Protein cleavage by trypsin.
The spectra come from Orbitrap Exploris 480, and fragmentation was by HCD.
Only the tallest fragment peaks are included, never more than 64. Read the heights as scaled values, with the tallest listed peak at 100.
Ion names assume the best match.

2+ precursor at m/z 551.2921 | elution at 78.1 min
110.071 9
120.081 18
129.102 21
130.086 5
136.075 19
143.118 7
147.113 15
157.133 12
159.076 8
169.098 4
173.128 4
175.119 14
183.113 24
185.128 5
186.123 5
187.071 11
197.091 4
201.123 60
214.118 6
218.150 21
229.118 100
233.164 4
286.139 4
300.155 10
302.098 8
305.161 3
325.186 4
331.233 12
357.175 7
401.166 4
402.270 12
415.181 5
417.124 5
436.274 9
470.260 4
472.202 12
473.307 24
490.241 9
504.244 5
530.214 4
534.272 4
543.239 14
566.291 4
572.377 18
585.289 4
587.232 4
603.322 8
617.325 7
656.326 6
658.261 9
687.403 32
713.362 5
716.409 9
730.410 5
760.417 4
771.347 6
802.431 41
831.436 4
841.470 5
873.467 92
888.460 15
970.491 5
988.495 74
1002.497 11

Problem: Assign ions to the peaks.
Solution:
147.113 → y1 +K
218.150 → y2 +A
331.233 → y3 +I
402.270 → y4 +A
473.307 → y5 +A
572.377 → y6 +V
687.403 → y7 +D
802.431 → y8 +D
873.467 → y9 +A
988.495 → y10 +D
229.118 → b2 +LD
300.155 → b3 +A
415.181 → b4 +D
530.214 → b5 +D
771.347 → b8 +VAA
129.102 → y1-H2O
130.086 → y1-NH3
970.491 → y10-H2O
201.123 → a2
157.133 → AI-CO internal
159.076 → DA-CO internal
185.128 → AI internal
187.071 → DA internal
286.139 → DVA internal
302.098 → DAD internal
357.175 → DVAA internal
401.166 → ADDV internal
417.124 → DADD internal

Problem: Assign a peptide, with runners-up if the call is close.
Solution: LDADDVAAIAK
P(correct): 0.99
Probably co-isolated: VNGDLIWER, 2+, precursor 551.29. Ions: y1 175.119, b2 214.118, y3 490.241, y4 603.322, y5 716.409, y6 831.436, y7 888.460, y8 1002.497